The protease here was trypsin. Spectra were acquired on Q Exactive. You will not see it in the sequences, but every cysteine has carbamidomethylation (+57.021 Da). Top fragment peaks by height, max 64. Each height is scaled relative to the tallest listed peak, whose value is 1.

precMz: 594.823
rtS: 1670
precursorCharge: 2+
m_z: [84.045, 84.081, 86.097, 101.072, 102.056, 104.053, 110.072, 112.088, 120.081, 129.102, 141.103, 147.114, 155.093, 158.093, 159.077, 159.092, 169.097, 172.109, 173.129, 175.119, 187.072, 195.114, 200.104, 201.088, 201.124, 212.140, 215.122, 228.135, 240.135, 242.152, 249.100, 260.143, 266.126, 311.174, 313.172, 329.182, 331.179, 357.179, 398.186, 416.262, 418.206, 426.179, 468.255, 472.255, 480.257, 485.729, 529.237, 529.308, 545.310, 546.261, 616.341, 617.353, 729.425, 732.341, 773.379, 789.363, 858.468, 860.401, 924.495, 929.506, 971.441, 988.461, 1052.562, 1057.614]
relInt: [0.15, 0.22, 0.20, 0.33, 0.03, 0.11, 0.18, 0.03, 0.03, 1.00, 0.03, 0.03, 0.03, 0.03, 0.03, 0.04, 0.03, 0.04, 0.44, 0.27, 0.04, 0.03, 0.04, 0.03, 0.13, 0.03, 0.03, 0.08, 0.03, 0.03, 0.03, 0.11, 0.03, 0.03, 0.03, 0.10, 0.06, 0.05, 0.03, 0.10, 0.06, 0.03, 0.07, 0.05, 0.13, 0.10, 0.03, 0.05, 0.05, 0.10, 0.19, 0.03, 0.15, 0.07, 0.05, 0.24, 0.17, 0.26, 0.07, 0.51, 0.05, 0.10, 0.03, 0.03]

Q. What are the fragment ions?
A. y9 at 929.51, y1 at 175.12, imm(K-NH3) at 84.08, imm(L/I) at 86.10, y6 at 616.34, y8 at 858.47, y7 at 729.43, imm(E-H2O) at 84.05, b2 at 260.14, imm(M) at 104.05, y4 at 416.26, b3 at 331.18, y5 at 545.31, b7 at 773.38, y10++ at 529.31, imm(E) at 102.06, y1-NH3 at 158.09, b3-H2O at 313.17, imm(R-NH3) at 112.09, int. GAI at 242.15

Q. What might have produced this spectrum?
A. MKAEIAEGAIR (0.99)
Likely also present: SLQAGWQQDR (2+), giving b2 at 201.12, b3 at 329.18, y3 at 418.21, y4 at 546.26, y5 at 732.34, y6 at 789.36, y7 at 860.40, y8 at 988.46